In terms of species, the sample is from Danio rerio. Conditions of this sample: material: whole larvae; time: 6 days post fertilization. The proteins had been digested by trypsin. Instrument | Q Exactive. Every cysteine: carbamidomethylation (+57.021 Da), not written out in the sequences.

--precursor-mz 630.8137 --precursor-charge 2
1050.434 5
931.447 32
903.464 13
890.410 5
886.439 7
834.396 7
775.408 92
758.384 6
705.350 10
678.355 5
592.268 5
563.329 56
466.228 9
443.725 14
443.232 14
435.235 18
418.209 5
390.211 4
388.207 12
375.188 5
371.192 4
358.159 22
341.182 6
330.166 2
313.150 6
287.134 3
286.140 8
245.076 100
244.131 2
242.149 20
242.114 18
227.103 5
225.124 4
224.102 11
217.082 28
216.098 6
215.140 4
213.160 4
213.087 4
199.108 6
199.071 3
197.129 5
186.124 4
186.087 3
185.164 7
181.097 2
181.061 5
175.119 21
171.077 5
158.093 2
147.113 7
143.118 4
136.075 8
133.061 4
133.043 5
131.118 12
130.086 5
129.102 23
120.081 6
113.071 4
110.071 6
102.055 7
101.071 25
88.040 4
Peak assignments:
88.040: a_1
101.071: Imm-Q
102.055: Imm-E
136.075: Imm-Y
158.093: y_1-NH3
175.119: y_1
213.087: internal-PD
217.082: a_2
242.149: internal-LQ
244.131: internal-DK
245.076: b_2
330.166: a_3
341.182: internal-PDK
358.159: b_3
371.192: internal-ELQ
388.207: y_6(2+)
418.209: y_3-NH3
435.235: y_3
443.232: y_7-H2O(2+)
443.725: y_7-NH3(2+)
563.329: y_4
678.355: y_5
758.384: y_6-NH3
775.408: y_6
886.439: y_7-NH3
903.464: y_7
Peptide: DELQPDKPYR
P(correct): 99%
Modified residues: none; Elemental formula: C55H85N15O19; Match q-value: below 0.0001; Protein match: 4-aminobutyrate aminotransferase, mitochondrial isoform X1 (abat, A0AC58IH31); Observed mass: 1259.613 Da